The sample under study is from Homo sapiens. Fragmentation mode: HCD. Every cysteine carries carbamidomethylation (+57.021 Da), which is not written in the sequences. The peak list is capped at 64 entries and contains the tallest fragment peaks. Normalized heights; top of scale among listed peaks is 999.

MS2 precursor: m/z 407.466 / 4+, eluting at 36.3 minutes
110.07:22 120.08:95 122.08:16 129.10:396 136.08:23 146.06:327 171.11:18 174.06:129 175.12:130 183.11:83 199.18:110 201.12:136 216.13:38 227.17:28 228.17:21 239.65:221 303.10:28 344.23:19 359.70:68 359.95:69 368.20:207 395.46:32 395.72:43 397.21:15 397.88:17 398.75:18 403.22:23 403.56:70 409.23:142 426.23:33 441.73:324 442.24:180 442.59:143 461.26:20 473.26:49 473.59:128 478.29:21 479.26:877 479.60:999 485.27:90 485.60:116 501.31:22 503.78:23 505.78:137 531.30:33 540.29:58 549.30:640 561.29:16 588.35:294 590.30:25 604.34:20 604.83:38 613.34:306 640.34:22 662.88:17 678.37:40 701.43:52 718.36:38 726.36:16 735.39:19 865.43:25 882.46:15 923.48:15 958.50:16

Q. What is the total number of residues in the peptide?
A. It has 13 residues.

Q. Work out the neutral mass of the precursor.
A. Using (m/z − 1.00728) × 4, the mass is 1625.835 Da.

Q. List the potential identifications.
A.
  [Acetyl]-MEVKSKFGAEFRR (0.99)

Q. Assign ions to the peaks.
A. 120.08 [immonium F] | 146.06 [a1] | 174.06 [b1] | 175.12 [y1] | 216.13 [internal KS] | 228.17 [internal VK] | 239.65 [y3²⁺] | 303.10 [b2] | 344.23 [internal KSK] | 368.20 [y6²⁺] | 409.23 [y10³⁺] | 441.73 [y7²⁺] | 461.26 [y3-NH3] | 478.29 [y3] | 485.27 [y12³⁺] | 485.60 [y12³⁺+i] | 505.78 [y8²⁺] | 540.29 [y9-H2O²⁺] | 549.30 [y9²⁺] | 590.30 [y4-NH3] | 604.34 [y10-H2O²⁺] | 604.83 [y10-NH3²⁺] | 613.34 [y10²⁺] | 662.88 [y11²⁺] | 678.37 [y5] | 718.36 [y6-NH3] | 735.39 [y6] | 865.43 [y7-NH3] | 882.46 [y7]